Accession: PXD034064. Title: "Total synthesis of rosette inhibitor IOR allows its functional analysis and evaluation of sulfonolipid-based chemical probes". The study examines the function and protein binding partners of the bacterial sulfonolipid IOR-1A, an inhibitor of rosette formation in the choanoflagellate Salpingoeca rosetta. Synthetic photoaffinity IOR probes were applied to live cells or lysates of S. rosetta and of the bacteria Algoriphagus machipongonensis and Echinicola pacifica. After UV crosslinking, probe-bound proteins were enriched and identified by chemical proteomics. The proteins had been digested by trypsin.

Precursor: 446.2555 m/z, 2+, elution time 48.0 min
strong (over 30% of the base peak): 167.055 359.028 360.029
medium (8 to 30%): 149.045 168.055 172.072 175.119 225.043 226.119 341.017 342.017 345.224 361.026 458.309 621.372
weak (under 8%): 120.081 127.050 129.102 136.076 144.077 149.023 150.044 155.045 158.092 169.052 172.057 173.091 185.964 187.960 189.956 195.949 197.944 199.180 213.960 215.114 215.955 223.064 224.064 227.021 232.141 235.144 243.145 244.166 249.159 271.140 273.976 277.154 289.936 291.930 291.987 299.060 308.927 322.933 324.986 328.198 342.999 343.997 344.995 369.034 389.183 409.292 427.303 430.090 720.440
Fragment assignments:
- 172.07: b2
- 621.37: y5
- 458.31: y4
- 345.22: y3
- 175.12: y1
- 136.08: Imm-Y
- 155.05: b2-17
- 232.14: y2
- 720.44: y6
- 328.20: y3-17
- 271.14: b3
- 215.11: y2-17
- 158.09: y1-17
- 243.15: a3
- 144.08: a2
Interpretation: GNVYILGR
Match confidence: almost certain, 99%
Modified residues: none | Formula: C40H66N12O11 | Calculated monoisotopic mass: 890.4974 Da | Error: -1.1 ppm | Matched intensity: 23% | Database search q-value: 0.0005 | Measured neutral mass: 890.496 Da | Stretches of unproven order: G1-N2